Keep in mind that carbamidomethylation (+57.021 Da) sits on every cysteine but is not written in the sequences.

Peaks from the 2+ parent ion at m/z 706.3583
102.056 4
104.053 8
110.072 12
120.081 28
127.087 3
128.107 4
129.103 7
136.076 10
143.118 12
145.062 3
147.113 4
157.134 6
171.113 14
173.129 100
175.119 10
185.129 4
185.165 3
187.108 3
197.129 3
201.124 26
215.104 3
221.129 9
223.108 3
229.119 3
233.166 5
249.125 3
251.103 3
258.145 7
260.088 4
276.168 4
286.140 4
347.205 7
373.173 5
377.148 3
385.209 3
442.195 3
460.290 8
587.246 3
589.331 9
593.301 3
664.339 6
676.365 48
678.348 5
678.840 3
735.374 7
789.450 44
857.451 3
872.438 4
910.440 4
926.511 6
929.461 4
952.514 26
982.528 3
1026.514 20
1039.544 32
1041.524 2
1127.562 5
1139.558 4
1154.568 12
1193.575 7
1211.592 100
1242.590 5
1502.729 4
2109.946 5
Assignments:
102.056 → E immonium
136.076 → Y immonium
143.118 → internal-IG-28
157.134 → internal-LA-28
171.113 → internal-IG
173.129 → a2
175.119 → y1
185.129 → internal-LA
201.124 → b2
223.108 → internal-SY-28
251.103 → internal-SY
258.145 → b3
260.088 → internal-GDS
276.168 → y2
286.140 → internal-IGD
347.205 → y3
373.173 → b4
442.195 → b5-18
460.290 → y4
589.331 → y5
676.365 → y6
789.450 → y7
952.514 → y8
1039.544 → y9
1154.568 → y10
1193.575 → y11-18
1211.592 → y11
Call: SIGDSYLSELATR (confidence 99%)
Modified residues: none; Cleavages seen: 11 of 12; From protein: Ribosomal RNA large subunit methyltransferase G (rlmG, A0A144FWY2); Residues: 69-81; Termini: one end was not made by the enzyme; Order taken from the database: S1-I2

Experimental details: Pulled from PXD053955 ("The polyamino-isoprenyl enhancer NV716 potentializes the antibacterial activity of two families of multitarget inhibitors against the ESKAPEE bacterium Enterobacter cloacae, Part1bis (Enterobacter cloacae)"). The sample is from Enterobacter cloacae. Recorded for this sample: strain: ATCC 23355; material: cell lysate; extract: streptavidin enrichment of click-labelled proteins. Proteins were digested with trypsin. Run on Q Exactive Plus. Peaks come from MaxQuant's processed lists, in which most multiply charged fragments are given as 1+.